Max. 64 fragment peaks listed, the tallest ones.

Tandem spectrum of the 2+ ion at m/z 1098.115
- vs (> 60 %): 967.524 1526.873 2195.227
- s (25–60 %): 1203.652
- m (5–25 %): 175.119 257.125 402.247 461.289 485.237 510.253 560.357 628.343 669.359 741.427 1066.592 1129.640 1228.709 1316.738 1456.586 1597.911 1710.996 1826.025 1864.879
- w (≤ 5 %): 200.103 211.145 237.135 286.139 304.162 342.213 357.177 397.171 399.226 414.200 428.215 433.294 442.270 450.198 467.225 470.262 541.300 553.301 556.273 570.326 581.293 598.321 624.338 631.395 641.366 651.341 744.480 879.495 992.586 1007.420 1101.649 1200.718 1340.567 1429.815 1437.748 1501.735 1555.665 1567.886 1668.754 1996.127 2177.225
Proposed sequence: AQGLDLAPLLHVPELPEGAVR
Match probability: 0.99
Alternatives: none found
Mods: none
Intensity explained: 88%
Bonds covered: 15 of 20
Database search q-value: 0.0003
Taxon: Streptomyces rimosus
Interpreted peaks:
- 175.12: y1
- 402.25: y4
- 628.34: y6
- 741.43: y7
- 967.52: y9
- 1066.59: y10
- 1203.65: y11
- 1316.74: y12
- 1429.82: y13
- 1526.87: y14
- 1597.91: y15
- 1711.00: y16
- 1826.03: y17
- 1996.13: y19
- 200.10: b2
- 257.13: b3
- 485.24: b5
- 598.32: b6
- 669.36: b7
- 879.50: b9
- 992.59: b10
- 1129.64: b11
- 1228.71: b12
- 1567.89: b15
- 467.23: b5-H2O
- 581.29: b6-NH3
- 651.34: b7-H2O
- 570.33: a6
- 641.37: a7
- 1101.65: a11
- 1200.72: a12
- 2195.23: precursor
- 211.15: internal PL
- 237.14: internal HV
- 286.14: internal GLD
- 357.18: internal EGAV
- 399.23: internal GLDL
- 414.20: internal QGLD
- 461.29: internal PLLH
- 560.36: internal PLLHV

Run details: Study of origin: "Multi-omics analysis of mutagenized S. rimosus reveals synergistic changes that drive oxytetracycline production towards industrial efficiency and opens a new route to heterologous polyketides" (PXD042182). Source species: Streptomyces rimosus subsp. rimosus. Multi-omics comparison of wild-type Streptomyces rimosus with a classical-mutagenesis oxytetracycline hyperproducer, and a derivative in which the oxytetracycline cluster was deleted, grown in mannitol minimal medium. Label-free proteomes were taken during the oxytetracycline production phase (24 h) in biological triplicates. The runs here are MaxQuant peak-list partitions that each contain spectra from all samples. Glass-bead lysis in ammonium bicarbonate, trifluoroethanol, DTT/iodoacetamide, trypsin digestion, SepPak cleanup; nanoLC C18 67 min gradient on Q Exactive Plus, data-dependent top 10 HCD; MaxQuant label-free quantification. Recorded for this sample: material: cells. The peptides result from digestion with trypsin. Where isotope peaks gave a fragment's charge, it was converted to its singly charged m/z.